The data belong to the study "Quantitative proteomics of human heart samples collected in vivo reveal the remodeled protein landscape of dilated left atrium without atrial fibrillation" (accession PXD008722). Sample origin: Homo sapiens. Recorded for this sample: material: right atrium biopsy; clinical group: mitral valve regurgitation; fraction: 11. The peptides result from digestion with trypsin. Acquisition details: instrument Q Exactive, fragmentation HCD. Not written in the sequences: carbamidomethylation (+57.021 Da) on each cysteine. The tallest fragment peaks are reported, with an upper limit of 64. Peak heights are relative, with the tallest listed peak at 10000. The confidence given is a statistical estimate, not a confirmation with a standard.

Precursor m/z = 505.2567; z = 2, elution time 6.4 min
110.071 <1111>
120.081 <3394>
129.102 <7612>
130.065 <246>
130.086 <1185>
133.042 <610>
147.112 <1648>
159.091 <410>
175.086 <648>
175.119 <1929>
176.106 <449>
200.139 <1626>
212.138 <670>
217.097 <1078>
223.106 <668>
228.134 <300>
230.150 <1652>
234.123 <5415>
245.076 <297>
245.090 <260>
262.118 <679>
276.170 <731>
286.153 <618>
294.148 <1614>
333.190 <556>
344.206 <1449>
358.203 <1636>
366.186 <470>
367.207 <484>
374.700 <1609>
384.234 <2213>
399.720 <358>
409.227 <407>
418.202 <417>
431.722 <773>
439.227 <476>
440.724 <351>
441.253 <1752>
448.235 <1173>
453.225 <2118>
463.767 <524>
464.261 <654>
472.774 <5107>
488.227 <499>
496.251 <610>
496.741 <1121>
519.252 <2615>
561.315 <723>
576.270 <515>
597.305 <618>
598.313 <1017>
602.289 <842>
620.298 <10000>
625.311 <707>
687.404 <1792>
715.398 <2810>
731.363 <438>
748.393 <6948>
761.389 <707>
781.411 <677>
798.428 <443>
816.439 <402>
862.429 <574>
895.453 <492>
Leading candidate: NFKTTNER (confidence 99%)
Precursor mass error: -0.0 ppm
Share of listed intensity explained: 46%
Cleavages seen: 6 of 7
Source protein: Small ribosomal subunit protein mS29 (DAP3, P51398)
Position in protein: 190-197
Taxon: Homo sapiens
Neutral mass: 1008.499 Da
Residues whose order the peaks leave open: N6-E7
Peak assignments:
Imm-F: 120.081
y1: 175.119
int KT-H2O: 212.138
int KT: 230.150
a2: 234.123
b2-NH3: 245.090
b2: 262.118
int FK: 276.170
y2-H2O: 286.153
y6-NH3(2+): 366.186
y6(2+): 374.700
y3: 418.202
y7-H2O(2+): 439.227
y7(2+): 448.235
parent-H2O(2+): 496.251
parent-NH3(2+): 496.741
y4: 519.252
y5-H2O: 602.289
y5: 620.298
y6-NH3: 731.363
y6: 748.393
y7: 895.453